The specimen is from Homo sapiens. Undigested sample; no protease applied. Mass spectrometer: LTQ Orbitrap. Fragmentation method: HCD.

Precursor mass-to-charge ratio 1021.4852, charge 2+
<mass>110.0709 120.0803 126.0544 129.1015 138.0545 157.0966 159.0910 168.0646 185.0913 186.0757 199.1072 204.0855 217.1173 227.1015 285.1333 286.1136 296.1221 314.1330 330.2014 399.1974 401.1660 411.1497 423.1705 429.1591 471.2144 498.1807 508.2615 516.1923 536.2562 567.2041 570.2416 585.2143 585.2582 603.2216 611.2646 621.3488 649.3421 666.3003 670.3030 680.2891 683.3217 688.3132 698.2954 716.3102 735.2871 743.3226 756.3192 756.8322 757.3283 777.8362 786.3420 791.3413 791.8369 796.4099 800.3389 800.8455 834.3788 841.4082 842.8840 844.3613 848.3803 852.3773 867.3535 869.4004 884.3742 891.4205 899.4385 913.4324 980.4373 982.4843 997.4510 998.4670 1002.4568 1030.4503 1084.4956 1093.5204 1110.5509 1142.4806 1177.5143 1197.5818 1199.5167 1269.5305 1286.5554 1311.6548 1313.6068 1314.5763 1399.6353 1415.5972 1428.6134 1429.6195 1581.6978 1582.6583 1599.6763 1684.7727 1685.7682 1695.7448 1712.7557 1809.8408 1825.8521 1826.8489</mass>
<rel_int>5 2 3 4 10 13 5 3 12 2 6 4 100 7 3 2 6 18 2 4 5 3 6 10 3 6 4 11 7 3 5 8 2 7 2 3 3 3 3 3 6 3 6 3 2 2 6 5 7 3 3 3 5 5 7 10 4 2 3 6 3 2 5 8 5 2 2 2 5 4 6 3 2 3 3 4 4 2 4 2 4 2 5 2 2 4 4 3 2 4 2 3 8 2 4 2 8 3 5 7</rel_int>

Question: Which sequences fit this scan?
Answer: SPESDSIQWFHNGNLIPT
Confidence: 99%
Other contenders: none found

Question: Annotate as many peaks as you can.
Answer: y_2 217.12, y_3 330.20, b_2 185.09, b_3 314.13, b_4 401.17, b_5 516.19, b_6 603.22, b_7 716.31, b_8 844.36, b_9 1030.45, b_10 1177.51, b_11 1314.58, b_12 1428.61, b_13++ 743.32, b_14 1599.68, b_14++ 800.34, b_15 1712.76, b_16 1825.85, b_16++ 913.43, y_2-H2O 199.11, b_3-H2O 296.12, b_5-H2O 498.18, b_6-H2O 585.21, b_7-H2O 698.30, b_14-NH3 1582.66, b_14-H2O++ 791.34, b_14-NH3++ 791.84, b_15-NH3 1695.74, b_15-NH3++ 848.38, a_2 157.10, a_7 688.31, a_9 1002.46, a_15 1684.77, int(PE) 227.10, int(FH) 285.13, int(NGN) 286.11, int(NGNL) 399.20, int(HNGN) 423.17, int(PESD) 429.16, int(WFH) 471.21, int(WFHN) 585.26, Imm-H 110.07, Imm-F 120.08, Imm-W 159.09, b_14++ iso1 800.85, a_15 iso1 1685.77, b_16 iso1 1826.85

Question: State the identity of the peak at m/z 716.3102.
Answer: m/z 716.3102 is b_7: the first 7 residues (SPESDSI), charge 1+.

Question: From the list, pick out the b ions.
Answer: b2, b3, b4, b5, b6, b7, b8, b9, b10, b11, b12, b13, b14, b15 and b16.

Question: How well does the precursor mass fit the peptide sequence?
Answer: The mass error is +0.8 ppm, as the calculated m/z is 1021.4843.